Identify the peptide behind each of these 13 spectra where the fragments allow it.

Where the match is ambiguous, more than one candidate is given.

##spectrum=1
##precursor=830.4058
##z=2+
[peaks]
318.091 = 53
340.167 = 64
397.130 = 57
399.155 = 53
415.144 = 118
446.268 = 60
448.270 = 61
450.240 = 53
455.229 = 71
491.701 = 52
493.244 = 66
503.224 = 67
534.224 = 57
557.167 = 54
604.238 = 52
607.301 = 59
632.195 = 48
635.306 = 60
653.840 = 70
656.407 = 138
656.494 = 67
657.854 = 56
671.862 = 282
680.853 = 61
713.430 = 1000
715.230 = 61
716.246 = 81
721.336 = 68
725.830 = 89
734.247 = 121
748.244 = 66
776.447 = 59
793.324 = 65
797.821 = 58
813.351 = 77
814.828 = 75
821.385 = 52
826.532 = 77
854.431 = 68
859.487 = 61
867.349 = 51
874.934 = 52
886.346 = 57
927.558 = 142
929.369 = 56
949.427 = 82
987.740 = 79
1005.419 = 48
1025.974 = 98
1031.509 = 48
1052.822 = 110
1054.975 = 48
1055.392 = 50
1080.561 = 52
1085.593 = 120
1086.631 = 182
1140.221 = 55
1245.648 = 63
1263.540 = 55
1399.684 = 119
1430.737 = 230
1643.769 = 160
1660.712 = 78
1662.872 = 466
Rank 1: N(+0.98)DSPC(+57.02)GTTIGPILASR [probable]
PTMs: deamidation on N1 and carbamidomethylation on C5
Order not shown by the fragments: N1-S3, C5-G6, T8-I9, P11-I12, L13-R16
Annotated peaks: 318.091 b3; 397.130 b4-H2O; 415.144 b4; 446.268 y4; 557.167 b5-H2O; 632.195 b6; 656.407 y6; 671.862 y13²⁺; 713.430 y7; 715.230 b7-H2O; 821.385 precursor-H2O²⁺; 927.558 y9; 929.369 b9-H2O; 1245.648 y12

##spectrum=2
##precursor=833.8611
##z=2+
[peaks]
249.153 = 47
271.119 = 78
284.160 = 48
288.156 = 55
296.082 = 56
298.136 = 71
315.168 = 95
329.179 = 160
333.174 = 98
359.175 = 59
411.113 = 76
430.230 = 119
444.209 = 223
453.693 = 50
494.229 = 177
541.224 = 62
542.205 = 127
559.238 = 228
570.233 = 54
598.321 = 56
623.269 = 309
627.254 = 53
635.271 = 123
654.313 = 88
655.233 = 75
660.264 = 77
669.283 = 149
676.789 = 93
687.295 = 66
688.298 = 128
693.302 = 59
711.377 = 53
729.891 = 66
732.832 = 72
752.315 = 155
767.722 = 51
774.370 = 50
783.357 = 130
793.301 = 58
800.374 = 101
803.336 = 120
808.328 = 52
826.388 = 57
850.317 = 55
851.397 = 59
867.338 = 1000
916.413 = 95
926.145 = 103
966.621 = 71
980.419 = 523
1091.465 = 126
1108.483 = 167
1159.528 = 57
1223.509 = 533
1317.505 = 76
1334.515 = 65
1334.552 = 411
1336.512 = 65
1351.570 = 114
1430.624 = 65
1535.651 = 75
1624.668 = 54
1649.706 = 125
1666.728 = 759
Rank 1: N(+0.98)SLQDQLDEEM(+15.99)EAK [confident]
PTMs: deamidation on N1 and oxidation on M11
Protein: Myosin-11 (Myh11, O08638)
Order not shown by the fragments: N1-S2, M11-K14
Annotated peaks: 288.156 a3; 298.136 b3-H2O; 329.179 y3-H2O; 430.230 y4-CH4SO; 444.209 b4; 494.229 y4; 541.224 b5-H2O; 542.205 b5-NH3; 559.238 b5; 623.269 y5; 669.283 b6-H2O; 687.295 b6; 732.832 y12²⁺; 752.315 y6; 783.357 b7-NH3; 800.374 b7; 850.317 y7-NH3; 867.338 y7; 980.419 y8; 1091.465 y9-NH3; 1108.483 y9; 1223.509 y10; 1334.552 y11-NH3; 1351.570 y11

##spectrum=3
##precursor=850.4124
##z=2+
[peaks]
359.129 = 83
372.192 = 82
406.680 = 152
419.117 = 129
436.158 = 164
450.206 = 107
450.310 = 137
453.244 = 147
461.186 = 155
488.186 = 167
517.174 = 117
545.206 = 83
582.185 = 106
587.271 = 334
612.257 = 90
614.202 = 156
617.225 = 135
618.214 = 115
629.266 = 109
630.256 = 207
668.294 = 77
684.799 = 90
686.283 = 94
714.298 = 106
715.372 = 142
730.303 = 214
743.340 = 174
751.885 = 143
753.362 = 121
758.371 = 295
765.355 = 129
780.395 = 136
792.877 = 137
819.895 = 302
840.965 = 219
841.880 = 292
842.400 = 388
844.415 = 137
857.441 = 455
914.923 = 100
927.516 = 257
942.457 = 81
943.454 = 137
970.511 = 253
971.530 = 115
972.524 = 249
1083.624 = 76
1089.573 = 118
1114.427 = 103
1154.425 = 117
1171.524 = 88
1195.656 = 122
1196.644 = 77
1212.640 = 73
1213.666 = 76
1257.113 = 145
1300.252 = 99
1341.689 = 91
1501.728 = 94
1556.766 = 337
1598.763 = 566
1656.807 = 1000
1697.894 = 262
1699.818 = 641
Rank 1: TPC(+57.02)EEILVK(+43.01)HMGSR [probable]
PTMs: carbamidomethylation on C3 and carbamylation on K9
Protein: Filamin-A (Flna, Q8BTM8)
Order not shown by the fragments: M11-R14
Annotated peaks: 450.206 y4; 488.186 b4; 587.271 y5; 617.225 b5; 730.303 b6; 758.371 y6; 857.441 y7; 942.457 b8; 970.511 y8; 1083.624 y9; 1212.640 y10; 1341.689 y11; 1501.728 y12; 1598.763 y13; 1699.818 precursor

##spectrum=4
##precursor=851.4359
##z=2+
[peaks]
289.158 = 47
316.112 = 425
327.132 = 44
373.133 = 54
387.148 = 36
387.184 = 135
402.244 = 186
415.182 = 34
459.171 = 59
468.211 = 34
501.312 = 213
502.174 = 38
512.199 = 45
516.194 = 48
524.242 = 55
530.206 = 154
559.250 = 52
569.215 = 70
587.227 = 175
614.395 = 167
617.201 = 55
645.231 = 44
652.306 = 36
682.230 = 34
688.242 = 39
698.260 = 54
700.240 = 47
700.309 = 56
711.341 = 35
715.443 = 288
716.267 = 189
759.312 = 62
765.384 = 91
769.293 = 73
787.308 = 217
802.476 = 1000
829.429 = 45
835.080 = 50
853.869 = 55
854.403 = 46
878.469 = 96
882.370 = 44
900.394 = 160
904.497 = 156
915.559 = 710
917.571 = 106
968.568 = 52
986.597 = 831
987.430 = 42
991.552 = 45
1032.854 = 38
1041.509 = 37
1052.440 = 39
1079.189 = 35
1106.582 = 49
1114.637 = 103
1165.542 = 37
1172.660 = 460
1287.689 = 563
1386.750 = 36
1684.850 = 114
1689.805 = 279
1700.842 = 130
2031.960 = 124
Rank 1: AEDVDGEALSTLVLNR [confident]
PTMs: none
Protein: 60 kDa heat shock protein, mitochondrial (Hspd1, P63038)
Order not shown by the fragments: A1-D3, N15-R16
Annotated peaks: 289.158 y2; 316.112 b3; 373.133 int DGEA; 387.148 int DVDG; 387.184 a4; 402.244 y3; 415.182 b4; 459.171 int EDVD; 501.312 y4; 512.199 b5-H2O; 530.206 b5; 569.215 b6-H2O; 587.227 b6; 614.395 y5; 698.260 b7-H2O; 715.443 y6; 716.267 b7; 759.312 a8; 769.293 b8-H2O; 787.308 b8; 802.476 y7; 882.370 b9-H2O; 900.394 b9; 915.559 y8; 986.597 y9; 987.430 b10; 1172.660 y11; 1287.689 y12; 1386.750 y13

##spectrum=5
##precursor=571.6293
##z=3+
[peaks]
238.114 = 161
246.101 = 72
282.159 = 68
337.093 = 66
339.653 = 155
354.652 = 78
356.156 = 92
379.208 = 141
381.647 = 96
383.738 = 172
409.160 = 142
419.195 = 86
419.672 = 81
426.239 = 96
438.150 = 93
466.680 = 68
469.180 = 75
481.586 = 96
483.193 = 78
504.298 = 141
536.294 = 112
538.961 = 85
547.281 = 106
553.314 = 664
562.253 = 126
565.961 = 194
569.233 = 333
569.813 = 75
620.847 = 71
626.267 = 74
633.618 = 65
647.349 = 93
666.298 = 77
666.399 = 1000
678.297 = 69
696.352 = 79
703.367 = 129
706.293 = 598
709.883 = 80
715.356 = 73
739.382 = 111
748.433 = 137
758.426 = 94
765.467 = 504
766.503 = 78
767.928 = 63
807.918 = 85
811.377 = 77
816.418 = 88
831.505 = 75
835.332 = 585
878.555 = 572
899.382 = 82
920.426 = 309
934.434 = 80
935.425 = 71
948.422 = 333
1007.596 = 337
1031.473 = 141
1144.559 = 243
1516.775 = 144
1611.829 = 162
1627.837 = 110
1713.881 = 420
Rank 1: T(-18.01)PGAMEHELVLHQLR [possible]; or TPGAME(-18.01)HELVLHQLR [unlikely]
Annotated peaks (best match): 238.114 b3; 379.208 int LHQ; 409.160 b8-H2O²⁺; 469.180 int AMEH; 504.298 y8²⁺; 536.294 y4-NH3; 553.314 y4; 565.961 precursor-NH3³⁺; 569.233 b6; 666.399 y5; 678.297 a7; 706.293 b7; 748.433 y6-NH3; 765.467 y6; 835.332 b8; 878.555 y7; 920.426 a9; 948.422 b9; 1007.596 y8; 1611.829 y14-H2O

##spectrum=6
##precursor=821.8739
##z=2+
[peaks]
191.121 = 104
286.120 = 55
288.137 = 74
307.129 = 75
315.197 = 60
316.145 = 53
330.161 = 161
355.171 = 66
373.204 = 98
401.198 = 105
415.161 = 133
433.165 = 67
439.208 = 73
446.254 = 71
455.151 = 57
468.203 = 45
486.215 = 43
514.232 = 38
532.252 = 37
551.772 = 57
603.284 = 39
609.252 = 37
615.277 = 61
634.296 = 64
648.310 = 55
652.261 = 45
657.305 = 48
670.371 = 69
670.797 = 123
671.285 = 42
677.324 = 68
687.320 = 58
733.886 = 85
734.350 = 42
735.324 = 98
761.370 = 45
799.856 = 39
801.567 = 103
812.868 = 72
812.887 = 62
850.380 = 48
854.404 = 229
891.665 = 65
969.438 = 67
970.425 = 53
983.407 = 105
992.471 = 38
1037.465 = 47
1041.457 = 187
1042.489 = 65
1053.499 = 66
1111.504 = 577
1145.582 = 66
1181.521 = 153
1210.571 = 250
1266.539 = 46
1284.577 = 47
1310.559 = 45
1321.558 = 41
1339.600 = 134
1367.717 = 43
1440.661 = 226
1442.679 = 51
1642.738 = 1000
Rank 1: MATEVAADALGEEWK + a sodium ion in place of a proton (+21.982 Da) (site open) [probable]
Protein: Small ribosomal subunit protein eS6 (Rps6, P62754)
Annotated peaks: 286.120 b3-H2O; 415.161 b4-H2O; 514.232 b5-H2O; 532.252 b5; 603.284 b6; 648.310 y5; 761.370 y6; 812.868 precursor-H2O²⁺; 969.438 y8; 1111.504 y10; 1181.521 b12; 1210.571 y11; 1310.559 b13; 1339.600 y12; 1440.661 y13; 1642.738 precursor

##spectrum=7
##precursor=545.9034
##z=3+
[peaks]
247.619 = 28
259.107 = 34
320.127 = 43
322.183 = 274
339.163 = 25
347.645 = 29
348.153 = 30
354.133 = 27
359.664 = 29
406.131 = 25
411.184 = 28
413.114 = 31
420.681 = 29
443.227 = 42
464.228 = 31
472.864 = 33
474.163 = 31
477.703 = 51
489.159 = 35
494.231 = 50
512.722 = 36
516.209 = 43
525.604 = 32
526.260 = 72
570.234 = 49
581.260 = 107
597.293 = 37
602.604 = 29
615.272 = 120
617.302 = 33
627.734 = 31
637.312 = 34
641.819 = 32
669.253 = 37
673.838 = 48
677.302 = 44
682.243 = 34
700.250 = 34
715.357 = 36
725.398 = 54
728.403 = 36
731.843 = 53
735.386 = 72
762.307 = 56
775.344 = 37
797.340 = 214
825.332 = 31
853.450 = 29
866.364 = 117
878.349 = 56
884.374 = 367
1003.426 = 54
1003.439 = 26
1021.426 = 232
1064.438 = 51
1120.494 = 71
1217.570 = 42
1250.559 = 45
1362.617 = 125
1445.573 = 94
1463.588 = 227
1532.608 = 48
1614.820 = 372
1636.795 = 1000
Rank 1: S(-18.01)LSDMVHSDTSGDFR [unlikely]; or SLS(-18.01)DMVHSDTSGDFR [unlikely]; or SLSD(-18.01)MVHSDTSGDFR [unlikely]
Protein: Annexin A13 (Anxa13, Q99JG3)
Annotated peaks (best match): 247.619 y4²⁺; 322.183 y2; 411.184 b8-H2O²⁺; 477.703 b9²⁺; 494.231 y4; 516.209 b5; 581.260 y5; 615.272 b6; 775.344 y14-NH3²⁺; 797.340 y7; 866.364 y8-H2O; 884.374 y8; 1003.426 y9-H2O; 1021.426 y9; 1120.494 y10

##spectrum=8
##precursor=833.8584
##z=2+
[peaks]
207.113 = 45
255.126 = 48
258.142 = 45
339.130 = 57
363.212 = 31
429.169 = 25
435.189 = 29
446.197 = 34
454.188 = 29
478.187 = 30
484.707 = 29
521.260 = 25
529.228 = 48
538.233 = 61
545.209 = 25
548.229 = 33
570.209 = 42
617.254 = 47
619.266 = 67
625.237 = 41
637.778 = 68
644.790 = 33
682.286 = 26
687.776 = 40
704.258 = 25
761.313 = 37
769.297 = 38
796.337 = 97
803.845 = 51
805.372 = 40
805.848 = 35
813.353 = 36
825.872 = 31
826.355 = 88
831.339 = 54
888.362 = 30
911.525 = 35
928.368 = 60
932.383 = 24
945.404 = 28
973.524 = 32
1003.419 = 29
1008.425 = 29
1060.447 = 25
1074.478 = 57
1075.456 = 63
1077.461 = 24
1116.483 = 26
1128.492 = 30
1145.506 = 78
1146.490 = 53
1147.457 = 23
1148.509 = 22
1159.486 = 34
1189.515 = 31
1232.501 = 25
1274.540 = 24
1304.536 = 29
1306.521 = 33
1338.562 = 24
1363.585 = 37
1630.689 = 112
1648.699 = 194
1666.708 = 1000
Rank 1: no confident match

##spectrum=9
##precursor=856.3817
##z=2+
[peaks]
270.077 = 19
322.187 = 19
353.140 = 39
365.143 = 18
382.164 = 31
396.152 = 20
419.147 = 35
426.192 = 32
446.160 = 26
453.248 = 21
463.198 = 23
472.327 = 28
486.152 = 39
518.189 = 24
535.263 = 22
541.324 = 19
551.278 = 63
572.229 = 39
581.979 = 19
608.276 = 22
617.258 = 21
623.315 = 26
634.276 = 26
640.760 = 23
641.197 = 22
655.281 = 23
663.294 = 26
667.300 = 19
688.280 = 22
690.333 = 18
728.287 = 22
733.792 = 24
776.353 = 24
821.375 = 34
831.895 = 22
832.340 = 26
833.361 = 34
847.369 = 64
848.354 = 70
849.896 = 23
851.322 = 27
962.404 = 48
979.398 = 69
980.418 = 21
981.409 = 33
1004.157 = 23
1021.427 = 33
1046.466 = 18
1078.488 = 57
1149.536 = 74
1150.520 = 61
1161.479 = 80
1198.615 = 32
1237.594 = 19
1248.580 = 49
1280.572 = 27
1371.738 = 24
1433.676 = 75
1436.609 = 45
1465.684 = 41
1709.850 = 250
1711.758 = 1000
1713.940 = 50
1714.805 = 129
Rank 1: YDGQVAVFGSDFQEK with a sodium ion in place of a proton (+21.982 Da); the site is not settled [probable]
Protein: Ubiquitin-like modifier-activating enzyme 1 (Uba1, Q02053)
Annotated peaks: 446.160 b4-H2O; 551.278 y4; 617.258 b6-NH3; 634.276 b6; 688.280 y5; 832.340 y7; 847.369 precursor-H2O²⁺; 962.404 y8-NH3; 979.398 y8; 1078.488 y9; 1149.536 y10; 1161.479 b11; 1248.580 y11; 1433.676 y13; 1436.609 b13; 1711.758 precursor

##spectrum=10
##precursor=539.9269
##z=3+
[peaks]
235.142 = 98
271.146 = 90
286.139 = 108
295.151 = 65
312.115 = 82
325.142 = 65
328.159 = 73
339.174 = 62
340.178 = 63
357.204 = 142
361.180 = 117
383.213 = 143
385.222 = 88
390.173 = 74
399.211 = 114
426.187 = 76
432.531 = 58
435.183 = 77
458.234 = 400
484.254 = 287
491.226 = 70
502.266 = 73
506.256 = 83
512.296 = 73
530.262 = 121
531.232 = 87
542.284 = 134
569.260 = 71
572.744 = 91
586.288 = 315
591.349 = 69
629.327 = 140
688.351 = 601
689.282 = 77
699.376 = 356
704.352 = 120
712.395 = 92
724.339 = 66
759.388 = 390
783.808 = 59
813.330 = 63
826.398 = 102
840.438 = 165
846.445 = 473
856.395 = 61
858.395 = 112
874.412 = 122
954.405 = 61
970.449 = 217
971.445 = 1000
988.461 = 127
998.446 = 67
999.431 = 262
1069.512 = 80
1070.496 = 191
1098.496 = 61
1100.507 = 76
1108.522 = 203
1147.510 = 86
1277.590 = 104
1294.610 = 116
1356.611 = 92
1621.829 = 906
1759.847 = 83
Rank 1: LGDVYVN(-17.03)DAFGTAHR [likely]
Annotated peaks: 271.146 y5²⁺; 286.139 b3; 295.151 y2-NH3; 383.213 y3; 435.183 int GDVY; 484.254 y4; 530.262 b5-H2O; 629.327 b6-H2O; 688.351 y6; 724.339 y13²⁺; 759.388 y7; 856.395 y8-H2O; 874.412 y8; 954.405 y9-NH3; 971.445 y9; 1070.496 y10

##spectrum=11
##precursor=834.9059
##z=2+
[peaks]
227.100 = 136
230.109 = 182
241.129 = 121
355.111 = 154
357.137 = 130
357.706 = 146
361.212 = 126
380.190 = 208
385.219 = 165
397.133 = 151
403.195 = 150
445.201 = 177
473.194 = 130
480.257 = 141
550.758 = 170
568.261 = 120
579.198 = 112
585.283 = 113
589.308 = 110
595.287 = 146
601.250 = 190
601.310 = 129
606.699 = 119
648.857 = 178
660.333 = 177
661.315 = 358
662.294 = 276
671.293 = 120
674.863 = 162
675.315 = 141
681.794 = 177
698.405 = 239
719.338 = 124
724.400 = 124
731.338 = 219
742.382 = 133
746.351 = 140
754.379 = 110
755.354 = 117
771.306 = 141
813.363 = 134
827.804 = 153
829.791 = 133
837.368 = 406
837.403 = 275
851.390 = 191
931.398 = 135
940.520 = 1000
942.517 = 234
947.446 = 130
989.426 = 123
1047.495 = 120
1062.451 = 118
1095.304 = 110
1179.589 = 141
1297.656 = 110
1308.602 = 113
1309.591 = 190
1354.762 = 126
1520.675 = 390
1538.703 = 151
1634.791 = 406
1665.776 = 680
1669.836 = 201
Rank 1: EENVEIHQTLDQTL [unlikely]
Annotated peaks: 361.212 y3; 589.308 y5; 601.250 b5; 851.390 b7; 1179.589 y10-H2O; 1308.602 b11; 1520.675 b13-NH3

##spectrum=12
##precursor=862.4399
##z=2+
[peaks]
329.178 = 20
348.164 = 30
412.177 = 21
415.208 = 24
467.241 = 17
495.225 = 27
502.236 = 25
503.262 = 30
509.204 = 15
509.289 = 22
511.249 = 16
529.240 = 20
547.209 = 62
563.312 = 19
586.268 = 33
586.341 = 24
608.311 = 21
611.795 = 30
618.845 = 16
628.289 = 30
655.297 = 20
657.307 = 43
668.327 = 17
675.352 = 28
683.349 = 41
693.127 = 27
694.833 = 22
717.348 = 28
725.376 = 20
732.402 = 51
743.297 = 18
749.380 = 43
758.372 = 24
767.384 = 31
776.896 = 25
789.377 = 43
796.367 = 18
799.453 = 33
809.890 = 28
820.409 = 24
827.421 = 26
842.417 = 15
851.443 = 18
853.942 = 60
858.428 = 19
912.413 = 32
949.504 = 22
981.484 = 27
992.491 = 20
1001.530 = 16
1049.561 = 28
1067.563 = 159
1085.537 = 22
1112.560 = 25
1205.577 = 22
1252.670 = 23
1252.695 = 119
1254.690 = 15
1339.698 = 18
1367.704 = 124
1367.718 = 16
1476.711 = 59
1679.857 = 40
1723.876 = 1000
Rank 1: AGVEN(+0.98)GKPTHFTVHTK [likely]
Annotated peaks: 611.795 b12-H2O²⁺; 657.307 b7; 675.352 y12-H2O²⁺; 683.349 int PTHFTV; 732.402 y6; 789.377 b15²⁺; 851.443 y7-H2O; 853.942 precursor-NH3²⁺; 992.491 b10; 1049.561 y9-H2O; 1067.563 y9; 1252.670 y11; 1367.704 y12; 1476.711 b14; 1723.876 precursor

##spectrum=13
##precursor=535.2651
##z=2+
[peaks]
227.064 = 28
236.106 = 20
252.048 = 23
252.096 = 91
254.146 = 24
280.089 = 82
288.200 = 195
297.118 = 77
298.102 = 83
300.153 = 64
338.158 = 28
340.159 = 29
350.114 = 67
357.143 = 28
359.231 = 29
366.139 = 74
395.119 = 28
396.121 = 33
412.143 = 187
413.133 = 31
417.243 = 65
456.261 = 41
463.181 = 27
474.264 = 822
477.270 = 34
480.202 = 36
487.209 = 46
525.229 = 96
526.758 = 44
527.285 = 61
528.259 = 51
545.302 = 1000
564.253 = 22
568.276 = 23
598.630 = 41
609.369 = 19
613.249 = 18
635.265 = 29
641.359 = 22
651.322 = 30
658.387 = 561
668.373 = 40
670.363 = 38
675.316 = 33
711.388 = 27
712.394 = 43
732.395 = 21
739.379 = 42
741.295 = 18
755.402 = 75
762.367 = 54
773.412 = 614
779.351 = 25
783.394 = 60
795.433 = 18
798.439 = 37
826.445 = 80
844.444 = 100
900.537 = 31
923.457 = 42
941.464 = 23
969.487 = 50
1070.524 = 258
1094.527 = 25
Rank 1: (-18.01)-ENADLAGELR [likely]
Annotated peaks: 280.089 b3-NH3; 288.200 y2; 297.118 b3; 300.153 int ADL; 395.119 b4-NH3; 412.143 b4; 417.243 y3; 456.261 y4-H2O; 474.264 y4; 525.229 b5; 526.758 precursor-NH3²⁺; 527.285 y5-H2O; 545.302 y5; 641.359 y6-NH3; 658.387 y6; 755.402 y7-H2O; 773.412 y7; 826.445 y8-H2O; 844.444 y8; 941.464 y9-NH3

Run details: The biological source of the sample is Mus musculus. Cleavage enzyme: trypsin. The experiment used timsTOF Pro as its mass spectrometer. Fragments with a clear isotope pattern were recalculated as singly charged ions.